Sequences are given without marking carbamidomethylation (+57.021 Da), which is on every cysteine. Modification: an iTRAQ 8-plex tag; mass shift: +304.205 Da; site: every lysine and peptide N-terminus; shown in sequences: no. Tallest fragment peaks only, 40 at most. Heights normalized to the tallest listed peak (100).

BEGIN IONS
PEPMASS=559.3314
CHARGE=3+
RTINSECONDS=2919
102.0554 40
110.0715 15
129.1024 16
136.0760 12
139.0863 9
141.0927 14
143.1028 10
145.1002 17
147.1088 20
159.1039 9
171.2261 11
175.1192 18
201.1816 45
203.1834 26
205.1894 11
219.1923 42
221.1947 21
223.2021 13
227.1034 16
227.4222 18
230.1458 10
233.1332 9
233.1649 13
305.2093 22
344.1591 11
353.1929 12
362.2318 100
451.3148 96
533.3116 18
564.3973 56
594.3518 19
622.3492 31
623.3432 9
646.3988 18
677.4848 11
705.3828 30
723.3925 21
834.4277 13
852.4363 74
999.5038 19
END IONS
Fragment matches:
ion	m/z
b1	362.2318
y1	451.3148
b5	852.4363
y2	564.3973
immonium E	102.0554
b3	622.3492
b4-H2O	705.3828
whole tag	305.2093
b4	723.3925
b6	999.5038
a3	594.3518
b5-H2O	834.4277
immonium Y	136.0760
y3	677.4848
ID: GPYTEFLLK (confidence 99%)
Mods: only the fixed ones; Precursor error: -4.9 ppm; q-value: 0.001; Observed mass: 1674.972 Da; Order not shown by the fragments: P2-Y3

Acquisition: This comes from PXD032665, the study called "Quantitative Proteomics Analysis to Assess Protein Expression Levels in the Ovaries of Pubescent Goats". The sample originates from Capra hircus. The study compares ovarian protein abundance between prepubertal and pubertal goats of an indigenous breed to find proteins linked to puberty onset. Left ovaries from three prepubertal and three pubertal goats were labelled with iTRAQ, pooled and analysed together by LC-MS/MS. The sample: strain: Anhui white goat; material: ovary; itraq mix: prepubertal and pubertal ovaries. Enzyme used for proteolysis: trypsin. Spectrometer: Q Exactive HF.